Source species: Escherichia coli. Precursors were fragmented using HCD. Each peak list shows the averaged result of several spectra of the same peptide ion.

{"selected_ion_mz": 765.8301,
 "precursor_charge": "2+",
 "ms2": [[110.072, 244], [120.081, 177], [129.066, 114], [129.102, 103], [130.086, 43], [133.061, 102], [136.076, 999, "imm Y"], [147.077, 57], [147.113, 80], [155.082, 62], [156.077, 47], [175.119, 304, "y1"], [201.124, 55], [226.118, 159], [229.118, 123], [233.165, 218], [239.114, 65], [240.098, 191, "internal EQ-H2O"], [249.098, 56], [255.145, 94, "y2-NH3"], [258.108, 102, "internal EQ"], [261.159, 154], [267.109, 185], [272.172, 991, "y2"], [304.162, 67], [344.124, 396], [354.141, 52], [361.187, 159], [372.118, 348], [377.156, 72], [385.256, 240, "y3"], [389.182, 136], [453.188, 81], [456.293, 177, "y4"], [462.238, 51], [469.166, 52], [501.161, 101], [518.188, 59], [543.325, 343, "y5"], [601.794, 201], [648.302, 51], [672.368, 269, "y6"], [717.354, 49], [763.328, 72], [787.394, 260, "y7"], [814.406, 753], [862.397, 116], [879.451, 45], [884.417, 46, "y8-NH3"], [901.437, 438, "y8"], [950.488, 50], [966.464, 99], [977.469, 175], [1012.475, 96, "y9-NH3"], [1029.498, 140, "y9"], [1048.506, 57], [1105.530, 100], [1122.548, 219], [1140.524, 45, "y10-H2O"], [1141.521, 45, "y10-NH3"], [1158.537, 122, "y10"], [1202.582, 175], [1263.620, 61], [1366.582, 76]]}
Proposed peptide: [Methylthio]-YYEQNDESALPR
Estimated confidence: confident, 99%
Other candidates: none close
Modifications: methylthio (MMTS) blocking on the N-terminus
Calculated monoisotopic mass: 1529.6457 Da
Protein: Dihydroxy-acid dehydratase (ilvD, P05791)
Location: 246-257
Taxon: Escherichia coli
Order not fixed by the main ion series: Y1-Y2